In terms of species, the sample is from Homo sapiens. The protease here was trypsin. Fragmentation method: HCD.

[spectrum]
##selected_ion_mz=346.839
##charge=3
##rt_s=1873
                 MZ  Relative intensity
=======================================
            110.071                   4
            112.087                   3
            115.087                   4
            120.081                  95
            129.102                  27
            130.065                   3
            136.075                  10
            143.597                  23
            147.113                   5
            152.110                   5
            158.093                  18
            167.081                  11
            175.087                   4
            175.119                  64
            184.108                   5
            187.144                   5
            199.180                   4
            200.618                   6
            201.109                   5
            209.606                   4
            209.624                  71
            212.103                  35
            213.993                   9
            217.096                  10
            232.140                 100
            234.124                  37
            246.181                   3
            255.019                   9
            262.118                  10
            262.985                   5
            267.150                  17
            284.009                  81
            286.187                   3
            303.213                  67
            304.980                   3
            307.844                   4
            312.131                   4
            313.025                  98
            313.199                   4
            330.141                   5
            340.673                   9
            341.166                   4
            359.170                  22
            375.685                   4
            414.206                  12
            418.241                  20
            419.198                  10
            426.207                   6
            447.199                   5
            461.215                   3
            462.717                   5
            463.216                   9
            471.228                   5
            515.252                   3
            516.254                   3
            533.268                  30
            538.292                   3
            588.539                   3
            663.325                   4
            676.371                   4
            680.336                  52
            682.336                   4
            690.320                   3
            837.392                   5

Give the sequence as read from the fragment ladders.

The 3+ precursor ion, m/z 346.839, has neutral mass 1037.495 Da.

For the y series, read from the C-terminus and start from water plus a proton (19.018):
y1 175.119: +156.101 = R
y2 303.213: +128.094 = K
y3 418.241: +115.028 = D
y4 533.268: +115.027 = a gap consistent with D
y5 680.336: +147.068 = F
MH+ - last y ion: 358.17 = residues left unassigned

b-ion series, N-terminus onward, starting at 1.007 (a proton):
b2 212.103: +211.096 = a gap that fits N + P (order open)
b3 359.170: +147.067 = F

From these steps alone: (211.096 Da)FF(115.027 Da)DKR.

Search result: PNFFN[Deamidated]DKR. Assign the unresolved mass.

211.096: PN, 211.096 by calculation
115.027: N[Deamidated], 115.027 by calculation
Whole peptide: calculated 1037.493 Da, measured 1037.495.

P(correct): 0.99
Peak annotations:
112.087: immonium R-NH3
120.081: immonium F
143.597: y2-NH3(2+)
152.110: y2(2+)
158.093: y1-NH3
175.119: y1
184.108: a2
200.618: y3-H2O(2+)
201.109: y3-NH3(2+)
209.624: y3(2+)
212.103: b2
234.124: internal NF-CO
262.118: internal NF
286.187: y2-NH3
303.213: y2
340.673: y5(2+)
341.166: parent-NH3(3+)
359.170: b3
414.206: y6(2+)
418.241: y3
462.717: y7-NH3(2+)
471.228: y7(2+)
515.252: y4-H2O
533.268: y4
680.336: y5